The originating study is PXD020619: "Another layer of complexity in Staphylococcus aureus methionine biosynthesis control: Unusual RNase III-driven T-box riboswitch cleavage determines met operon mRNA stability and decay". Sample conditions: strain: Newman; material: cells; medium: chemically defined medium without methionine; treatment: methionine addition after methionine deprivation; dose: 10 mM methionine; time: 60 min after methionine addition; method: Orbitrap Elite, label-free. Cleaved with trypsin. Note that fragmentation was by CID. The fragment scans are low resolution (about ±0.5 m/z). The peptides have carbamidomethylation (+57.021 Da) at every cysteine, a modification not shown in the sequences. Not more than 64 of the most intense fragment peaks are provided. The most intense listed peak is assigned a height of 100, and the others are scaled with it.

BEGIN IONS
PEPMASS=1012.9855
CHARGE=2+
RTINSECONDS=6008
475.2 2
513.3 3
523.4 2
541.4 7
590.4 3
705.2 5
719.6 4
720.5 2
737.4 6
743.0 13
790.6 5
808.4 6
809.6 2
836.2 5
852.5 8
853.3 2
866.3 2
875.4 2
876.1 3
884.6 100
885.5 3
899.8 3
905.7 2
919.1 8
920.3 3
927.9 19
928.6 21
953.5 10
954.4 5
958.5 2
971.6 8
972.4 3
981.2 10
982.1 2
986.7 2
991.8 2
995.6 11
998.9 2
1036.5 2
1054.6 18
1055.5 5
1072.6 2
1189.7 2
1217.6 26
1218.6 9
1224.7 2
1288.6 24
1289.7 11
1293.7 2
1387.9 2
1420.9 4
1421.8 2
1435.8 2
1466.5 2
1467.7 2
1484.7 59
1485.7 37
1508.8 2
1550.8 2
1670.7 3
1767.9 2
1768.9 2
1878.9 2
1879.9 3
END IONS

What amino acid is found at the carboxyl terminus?
The residue is lysine (K).

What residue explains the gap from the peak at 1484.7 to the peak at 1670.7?
A gap of 186.0 fits tryptophan (W), residue mass 186.1.

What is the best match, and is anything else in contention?
GLSPWPVAYTTM(ox)DDTNLK, probability 99%

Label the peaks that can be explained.
475.2 [y4], 513.3 [a5], 523.4 [b5-H2O], 541.4 [b5], 590.4 [y5], 719.6 [b7-H2O], 737.4 [b7], 743.0 [y13(2+)], 790.6 [b8-H2O], 808.4 [b8], 809.6 [b8 isotope], 852.5 [y7], 853.3 [y7 isotope], 884.6 [y15(2+)], 919.1 [y16-H2O(2+)], 927.9 [y16(2+)], 953.5 [y8], 954.4 [y8 isotope], 971.6 [b9], 972.4 [b9 isotope], 1036.5 [y9-H2O], 1054.6 [y9 or b10-H2O], 1072.6 [b10], 1217.6 [y10], 1218.6 [y10 isotope], 1288.6 [y11], 1289.7 [y11 isotope], 1467.7 [y13-NH3], 1484.7 [y13], 1485.7 [y13 isotope], 1550.8 [b14], 1670.7 [y14], 1878.9 [b17]

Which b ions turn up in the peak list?
b5, b7, b8, b9, b10, b14 and b17.